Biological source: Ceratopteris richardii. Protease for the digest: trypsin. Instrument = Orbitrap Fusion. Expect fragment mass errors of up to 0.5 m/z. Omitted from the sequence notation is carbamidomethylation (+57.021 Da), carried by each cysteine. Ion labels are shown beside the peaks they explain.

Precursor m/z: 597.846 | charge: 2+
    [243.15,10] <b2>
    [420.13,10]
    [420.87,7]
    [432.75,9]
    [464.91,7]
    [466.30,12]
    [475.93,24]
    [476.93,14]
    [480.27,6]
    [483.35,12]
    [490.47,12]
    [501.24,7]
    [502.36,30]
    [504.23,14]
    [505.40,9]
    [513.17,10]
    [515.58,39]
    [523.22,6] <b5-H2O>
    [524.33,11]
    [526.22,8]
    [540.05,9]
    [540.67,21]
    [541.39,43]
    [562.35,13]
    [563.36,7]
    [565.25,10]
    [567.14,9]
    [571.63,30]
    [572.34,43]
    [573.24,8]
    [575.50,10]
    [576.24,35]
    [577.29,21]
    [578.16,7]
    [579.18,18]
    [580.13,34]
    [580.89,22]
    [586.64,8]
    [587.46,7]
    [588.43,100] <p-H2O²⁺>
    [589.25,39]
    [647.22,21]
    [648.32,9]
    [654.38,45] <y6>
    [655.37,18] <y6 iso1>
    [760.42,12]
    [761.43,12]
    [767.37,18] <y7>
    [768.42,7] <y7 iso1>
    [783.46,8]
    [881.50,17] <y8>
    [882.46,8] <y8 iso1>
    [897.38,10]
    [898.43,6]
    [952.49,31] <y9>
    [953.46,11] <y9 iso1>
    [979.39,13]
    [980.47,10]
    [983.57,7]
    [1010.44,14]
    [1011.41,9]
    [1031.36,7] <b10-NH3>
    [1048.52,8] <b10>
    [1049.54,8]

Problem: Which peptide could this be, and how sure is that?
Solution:
* NQANLPPTLVK | almost certain

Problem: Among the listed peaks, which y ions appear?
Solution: y6, y7, y8 and y9.

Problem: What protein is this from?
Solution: Tyrosinase copper-binding domain-containing protein (KP509_17G053300, A0A8T2SWZ4), residues 210 to 220; it is shared, with other genes numbering 6.

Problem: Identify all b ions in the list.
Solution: b2 and b10.